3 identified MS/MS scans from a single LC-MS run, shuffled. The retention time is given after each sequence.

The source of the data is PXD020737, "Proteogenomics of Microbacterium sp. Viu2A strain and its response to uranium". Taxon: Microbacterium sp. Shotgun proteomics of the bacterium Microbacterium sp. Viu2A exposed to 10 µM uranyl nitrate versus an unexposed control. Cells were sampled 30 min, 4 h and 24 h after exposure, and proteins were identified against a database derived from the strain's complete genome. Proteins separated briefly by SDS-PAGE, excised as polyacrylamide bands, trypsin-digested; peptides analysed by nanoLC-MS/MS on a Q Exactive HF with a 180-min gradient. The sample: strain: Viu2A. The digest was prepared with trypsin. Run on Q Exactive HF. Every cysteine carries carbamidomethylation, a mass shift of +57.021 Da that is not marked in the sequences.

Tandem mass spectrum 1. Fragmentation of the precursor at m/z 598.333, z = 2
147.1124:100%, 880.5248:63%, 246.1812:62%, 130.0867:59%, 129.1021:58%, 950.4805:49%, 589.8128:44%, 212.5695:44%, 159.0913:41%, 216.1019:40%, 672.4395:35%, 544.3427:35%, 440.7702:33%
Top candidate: WEAHKAQVVK (99%)
Fragment assignments: y1 at 147.1124, y8 at 880.5248, y2 at 246.1812, y1-NH3 at 130.0867, y1-H2O at 129.1021, b8 at 950.4805, prec-NH3++ at 589.8128, Imm-W at 159.0913, y6 at 672.4395, y5 at 544.3427, y8++ at 440.7702
Recorded at 17.4 min

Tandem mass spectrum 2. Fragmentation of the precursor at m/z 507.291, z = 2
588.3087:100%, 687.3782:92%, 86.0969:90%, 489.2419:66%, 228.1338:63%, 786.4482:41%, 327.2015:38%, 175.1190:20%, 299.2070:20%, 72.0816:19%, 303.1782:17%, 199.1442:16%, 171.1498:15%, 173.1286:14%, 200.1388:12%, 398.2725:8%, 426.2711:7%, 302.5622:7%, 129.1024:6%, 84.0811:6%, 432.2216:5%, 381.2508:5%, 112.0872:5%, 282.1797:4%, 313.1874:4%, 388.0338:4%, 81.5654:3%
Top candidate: GGIVVVGEGAR (99%)
Fragment assignments: y6 at 588.3087, y7 at 687.3782, Imm-L/I at 86.0969, y5 at 489.2419, b3 at 228.1338, y8 at 786.4482, b4 at 327.2015, y1 at 175.1190, a4 at 299.2070, Imm-V at 72.0816, y3 at 303.1782, int. VV at 199.1442, int. VV-CO at 171.1498, a3 at 200.1388, b5 at 426.2711, y4 at 432.2216, Imm-R-NH3 at 112.0872
Recorded at 42.3 min

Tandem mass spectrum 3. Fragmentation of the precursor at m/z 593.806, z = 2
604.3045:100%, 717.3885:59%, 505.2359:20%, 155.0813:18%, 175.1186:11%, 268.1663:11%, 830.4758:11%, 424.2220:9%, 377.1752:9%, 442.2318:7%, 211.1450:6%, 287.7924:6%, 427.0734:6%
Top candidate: SDGPLIVQSDR (99%)
Fragment assignments: y5 at 604.3045, y6 at 717.3885, y4 at 505.2359, int. GP at 155.0813, y1 at 175.1186, int. GPL at 268.1663, y7 at 830.4758, y3 at 377.1752, int. PL at 211.1450
Recorded at 42.5 min